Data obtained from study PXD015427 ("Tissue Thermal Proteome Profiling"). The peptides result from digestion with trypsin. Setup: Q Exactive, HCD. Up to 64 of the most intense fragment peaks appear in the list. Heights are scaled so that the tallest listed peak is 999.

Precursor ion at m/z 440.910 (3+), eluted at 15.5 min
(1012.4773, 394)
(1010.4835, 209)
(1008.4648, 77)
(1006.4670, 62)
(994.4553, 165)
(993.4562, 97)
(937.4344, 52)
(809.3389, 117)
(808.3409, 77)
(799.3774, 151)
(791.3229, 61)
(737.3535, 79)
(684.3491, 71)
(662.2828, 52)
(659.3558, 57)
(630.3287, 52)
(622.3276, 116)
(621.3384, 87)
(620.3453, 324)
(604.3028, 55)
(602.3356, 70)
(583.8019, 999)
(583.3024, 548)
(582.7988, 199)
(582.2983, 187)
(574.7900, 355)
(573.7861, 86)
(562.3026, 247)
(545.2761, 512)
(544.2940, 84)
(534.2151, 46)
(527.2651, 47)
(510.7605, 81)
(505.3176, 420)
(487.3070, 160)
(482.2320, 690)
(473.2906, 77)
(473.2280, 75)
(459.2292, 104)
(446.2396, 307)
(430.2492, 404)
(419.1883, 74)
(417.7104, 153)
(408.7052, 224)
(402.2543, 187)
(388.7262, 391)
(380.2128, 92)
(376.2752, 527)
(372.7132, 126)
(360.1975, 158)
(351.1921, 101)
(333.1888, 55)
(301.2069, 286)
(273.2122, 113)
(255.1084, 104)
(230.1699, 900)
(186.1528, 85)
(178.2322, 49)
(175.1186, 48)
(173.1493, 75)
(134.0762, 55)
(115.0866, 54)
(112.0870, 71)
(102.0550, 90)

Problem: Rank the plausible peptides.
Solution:
1) (tmt)-AEDRDEK(tmt), 0.99

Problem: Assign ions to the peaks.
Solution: 376.2752 -> y1; 505.3176 -> y2; 620.3453 -> y3; 388.7262 -> y4^2+; 446.2396 -> y5^2+; 510.7605 -> y6^2+; 301.2069 -> b1; 430.2492 -> b2; 545.2761 -> b3; 351.1921 -> b4^2+; 408.7052 -> b5^2+; 473.2280 -> b6^2+; 487.3070 -> y2-H2O; 602.3356 -> y3-H2O; 380.2128 -> y4-NH3^2+; 527.2651 -> b3-H2O; 684.3491 -> b4-NH3; 799.3774 -> b5-NH3; 273.2122 -> a1; 402.2543 -> a2; 102.0550 -> E immonium; 112.0870 -> R-NH3 immonium; 230.1699 -> whole tag

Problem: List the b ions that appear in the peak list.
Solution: b1, b2, b3, b4, b5 and b6.